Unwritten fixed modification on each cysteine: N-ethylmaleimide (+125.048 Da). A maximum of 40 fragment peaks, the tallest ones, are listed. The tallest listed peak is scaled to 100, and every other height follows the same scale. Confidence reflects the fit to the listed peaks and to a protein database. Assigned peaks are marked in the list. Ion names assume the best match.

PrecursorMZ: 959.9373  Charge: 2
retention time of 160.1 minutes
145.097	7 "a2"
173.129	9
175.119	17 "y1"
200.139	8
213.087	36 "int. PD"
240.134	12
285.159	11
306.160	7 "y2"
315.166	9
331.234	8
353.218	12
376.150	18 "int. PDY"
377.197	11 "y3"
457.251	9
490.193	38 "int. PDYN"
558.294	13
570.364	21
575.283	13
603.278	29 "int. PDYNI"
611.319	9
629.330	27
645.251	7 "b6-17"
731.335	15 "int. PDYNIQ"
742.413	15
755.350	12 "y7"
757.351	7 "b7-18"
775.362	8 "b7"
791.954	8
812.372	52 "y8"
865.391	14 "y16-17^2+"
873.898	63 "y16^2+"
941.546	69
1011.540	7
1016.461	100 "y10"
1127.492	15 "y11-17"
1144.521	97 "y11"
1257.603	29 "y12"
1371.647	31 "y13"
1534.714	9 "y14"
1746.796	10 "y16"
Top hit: TAPDYNIQGFGGSSFAMR (almost certain, 99%)
Error: -4.1 ppm | Precursor neutral mass: 1917.860 Da

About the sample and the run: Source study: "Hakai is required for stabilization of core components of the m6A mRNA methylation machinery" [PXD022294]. Organism: Drosophila melanogaster. Experimental condition: strain: S2R+; material: cells; genotype: control knockdown (lacZ dsRNA). Proteins were digested with trypsin. The instrument in this experiment was Q Exactive Plus; ions were fragmented by HCD.